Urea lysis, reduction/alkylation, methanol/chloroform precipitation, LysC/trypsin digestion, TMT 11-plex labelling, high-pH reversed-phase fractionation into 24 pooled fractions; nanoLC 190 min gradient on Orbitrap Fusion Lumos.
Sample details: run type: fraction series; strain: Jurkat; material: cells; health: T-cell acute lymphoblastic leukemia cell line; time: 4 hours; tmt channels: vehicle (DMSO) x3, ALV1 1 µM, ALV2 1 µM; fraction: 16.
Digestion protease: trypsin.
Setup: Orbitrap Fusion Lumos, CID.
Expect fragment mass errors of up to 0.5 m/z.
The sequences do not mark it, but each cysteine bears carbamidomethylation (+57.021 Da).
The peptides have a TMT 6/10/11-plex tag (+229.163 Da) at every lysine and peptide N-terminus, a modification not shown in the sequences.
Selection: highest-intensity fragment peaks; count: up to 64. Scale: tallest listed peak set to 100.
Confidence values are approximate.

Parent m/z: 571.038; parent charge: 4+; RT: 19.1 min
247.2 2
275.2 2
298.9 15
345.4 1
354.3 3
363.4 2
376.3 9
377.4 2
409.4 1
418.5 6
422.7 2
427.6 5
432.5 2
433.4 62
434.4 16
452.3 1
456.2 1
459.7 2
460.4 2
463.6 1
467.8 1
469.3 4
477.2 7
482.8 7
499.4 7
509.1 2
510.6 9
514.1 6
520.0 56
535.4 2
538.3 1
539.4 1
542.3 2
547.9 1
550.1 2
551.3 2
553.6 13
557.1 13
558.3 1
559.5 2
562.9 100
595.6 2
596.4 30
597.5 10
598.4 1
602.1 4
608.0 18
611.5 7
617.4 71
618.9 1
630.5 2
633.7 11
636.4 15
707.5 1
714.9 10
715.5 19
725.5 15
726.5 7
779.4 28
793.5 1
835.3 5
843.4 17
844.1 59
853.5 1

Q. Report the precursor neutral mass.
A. (m/z − 1.00728) × 4 = 2280.123 Da.

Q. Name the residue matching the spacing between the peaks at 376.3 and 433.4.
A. With a residue mass of 57.0, glycine (G) matches the gap of 57.1.

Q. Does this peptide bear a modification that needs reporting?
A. None.

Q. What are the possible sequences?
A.
  DHTGREPNEYQEYGK	99%

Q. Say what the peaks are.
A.
298.9 → y3^2+
363.4 → y4^2+
376.3 → y1
377.4 → y1 iso1
433.4 → y2
434.4 → y2 iso1
520.0 → b11^3+
562.9 → b12^3+
596.4 → y3
597.5 → y3 iso1
617.4 → b13^3+
633.7 → b9^2+
636.4 → b14^3+
714.9 → b10^2+
725.5 → y4
726.5 → y4 iso1
779.4 → b11^2+ or b5-NH3
843.4 → b12^2+

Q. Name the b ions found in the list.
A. b9, b10, b11, b12, b13 and b14.

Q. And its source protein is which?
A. Zinc finger protein 627 (ZNF627, Q7L945), residues 122 to 136.

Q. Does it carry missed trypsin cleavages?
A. Cleavage was missed after R5, for a total of 1.